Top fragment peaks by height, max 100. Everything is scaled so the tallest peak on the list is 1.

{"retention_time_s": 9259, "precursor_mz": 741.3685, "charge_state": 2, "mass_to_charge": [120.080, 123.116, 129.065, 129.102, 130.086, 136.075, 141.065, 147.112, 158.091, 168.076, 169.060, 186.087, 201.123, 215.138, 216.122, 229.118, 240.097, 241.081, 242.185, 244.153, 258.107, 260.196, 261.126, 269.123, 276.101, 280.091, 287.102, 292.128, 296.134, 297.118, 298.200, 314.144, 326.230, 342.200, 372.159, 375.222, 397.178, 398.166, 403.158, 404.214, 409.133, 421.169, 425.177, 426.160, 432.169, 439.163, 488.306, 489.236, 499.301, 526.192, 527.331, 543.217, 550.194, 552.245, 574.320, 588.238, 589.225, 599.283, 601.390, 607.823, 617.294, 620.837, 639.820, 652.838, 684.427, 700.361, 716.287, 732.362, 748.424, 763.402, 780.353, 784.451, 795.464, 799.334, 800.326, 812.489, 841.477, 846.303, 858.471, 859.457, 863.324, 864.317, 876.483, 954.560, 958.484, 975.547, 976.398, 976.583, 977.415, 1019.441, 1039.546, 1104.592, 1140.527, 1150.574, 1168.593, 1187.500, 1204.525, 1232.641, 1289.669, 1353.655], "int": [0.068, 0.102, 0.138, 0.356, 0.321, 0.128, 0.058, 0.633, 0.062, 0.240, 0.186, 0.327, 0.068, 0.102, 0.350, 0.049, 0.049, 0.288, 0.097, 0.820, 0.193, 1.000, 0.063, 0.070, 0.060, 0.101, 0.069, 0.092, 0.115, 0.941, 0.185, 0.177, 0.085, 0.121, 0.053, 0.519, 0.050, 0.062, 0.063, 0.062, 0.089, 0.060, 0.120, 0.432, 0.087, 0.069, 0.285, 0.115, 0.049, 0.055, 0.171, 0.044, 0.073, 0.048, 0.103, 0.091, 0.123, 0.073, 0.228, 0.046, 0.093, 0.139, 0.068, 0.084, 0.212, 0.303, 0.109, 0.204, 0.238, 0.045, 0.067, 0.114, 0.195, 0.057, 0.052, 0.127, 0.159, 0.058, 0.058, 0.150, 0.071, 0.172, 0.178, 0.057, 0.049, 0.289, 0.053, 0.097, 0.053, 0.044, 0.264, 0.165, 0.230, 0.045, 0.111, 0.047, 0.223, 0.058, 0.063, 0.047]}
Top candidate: QGQEYQM[Oxidation]LLDIK
Chance of being right: 99%
PTMs: oxidation on M7; Molecular formula: C64H104N16O22S; Precursor mass error: -0.5 ppm; Neutral mass: 1480.722 Da
Ions assigned: y1 147.11; y2 260.20; y3 375.22; y4 488.31; y5 601.39; y6 748.42; y7 876.48; y8 1039.55; y9 1168.59; y11 1353.66; b2 186.09; b3 314.14; y1-18 129.10; y1-17 130.09; y2-18 242.19; y6-64 684.43; y7-64 812.49; y7-18 858.47; y7-17 859.46; y8-64 975.55; y9-64 1104.59; y9-18 1150.57; y10-64 1232.64; y10-18^2+ 639.82; y11-64 1289.67; b2-18 168.08; b2-17 169.06; b3-18 296.13; b3-17 297.12; b4-18 425.18; b4-17 426.16; b5-18 588.24; b5-17 589.23; b7-18 863.32; b7-17 864.32; b10-18 1204.53; a2 158.09; p-18^2+ 732.36; int(LD-28) 201.12; int(LD) 229.12; int(QE-18) 240.10; int(QE) 258.11; int(M[Oxidation]L) 261.13; int(QM[Oxidation]) 276.10; int(YQ) 292.13; int(LLD) 342.20; int(QEY-18) 403.16; int(QEY) 421.17; int(YQM[Oxidation]) 439.16; int(M[Oxidation]LLD) 489.24; int(YQM[Oxidation]L) 552.25; imm Y 136.08

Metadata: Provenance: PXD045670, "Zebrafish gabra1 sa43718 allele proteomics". Species of origin: Danio rerio. The sample: material: whole brain homogenate. Enzyme used for proteolysis: trypsin. Tandem mass spectra were obtained on Q Exactive.